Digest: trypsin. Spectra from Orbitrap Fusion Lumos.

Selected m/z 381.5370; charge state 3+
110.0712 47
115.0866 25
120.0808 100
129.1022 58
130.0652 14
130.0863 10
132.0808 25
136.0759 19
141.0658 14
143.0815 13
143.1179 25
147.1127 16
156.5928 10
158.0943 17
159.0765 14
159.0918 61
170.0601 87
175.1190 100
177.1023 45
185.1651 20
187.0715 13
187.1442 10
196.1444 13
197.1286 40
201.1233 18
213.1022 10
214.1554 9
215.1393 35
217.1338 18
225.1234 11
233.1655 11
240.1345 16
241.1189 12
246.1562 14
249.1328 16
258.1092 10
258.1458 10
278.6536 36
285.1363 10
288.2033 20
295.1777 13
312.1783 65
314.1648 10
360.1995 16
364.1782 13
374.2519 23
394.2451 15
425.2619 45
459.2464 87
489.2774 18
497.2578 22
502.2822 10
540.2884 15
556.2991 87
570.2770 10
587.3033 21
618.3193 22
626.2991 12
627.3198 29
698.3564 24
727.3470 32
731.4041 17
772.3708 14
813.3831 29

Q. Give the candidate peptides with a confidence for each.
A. KNTATSDIHR
Probability: 0.98
Alternatives: nothing close

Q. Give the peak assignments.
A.
Imm-H 110.07
y2 2+ 156.59
y1-NH3 158.09
y1 175.12
y2 312.18
y5 2+ 314.16
y3 425.26
y4 540.29
y5 627.32

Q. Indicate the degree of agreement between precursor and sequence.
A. Calc. m/z 381.5353, error +4.5 ppm.